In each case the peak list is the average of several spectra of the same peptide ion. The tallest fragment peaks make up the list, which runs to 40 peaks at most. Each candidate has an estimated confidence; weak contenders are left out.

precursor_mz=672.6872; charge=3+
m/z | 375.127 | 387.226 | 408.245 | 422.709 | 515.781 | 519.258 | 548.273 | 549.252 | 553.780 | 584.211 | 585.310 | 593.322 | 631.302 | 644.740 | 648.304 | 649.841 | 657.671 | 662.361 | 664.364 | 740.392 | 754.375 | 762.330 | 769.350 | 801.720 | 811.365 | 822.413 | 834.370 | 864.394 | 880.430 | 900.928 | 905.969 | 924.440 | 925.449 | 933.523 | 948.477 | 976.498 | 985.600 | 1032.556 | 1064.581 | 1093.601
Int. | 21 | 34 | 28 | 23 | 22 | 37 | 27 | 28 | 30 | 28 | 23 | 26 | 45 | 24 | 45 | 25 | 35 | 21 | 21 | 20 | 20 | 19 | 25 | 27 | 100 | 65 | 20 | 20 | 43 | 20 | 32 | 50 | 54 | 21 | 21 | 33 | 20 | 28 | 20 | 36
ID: LPNLPETDLVIYEMNVR (90%)
Calculated monoisotopic mass: 2015.0398 Da; Residues whose order the peaks leave open: L1-E6, T7-D8, L9-V10, M14-R17
Fragment annotation: y4 519.258, y5 648.304, y6 811.365, y7 924.440, b6 664.364, b8 880.430, b9-17 976.498, internal EMN 375.127, y7 iso1 925.449

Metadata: The biological source of the sample is Zea mays. Fragmentation technique: CID.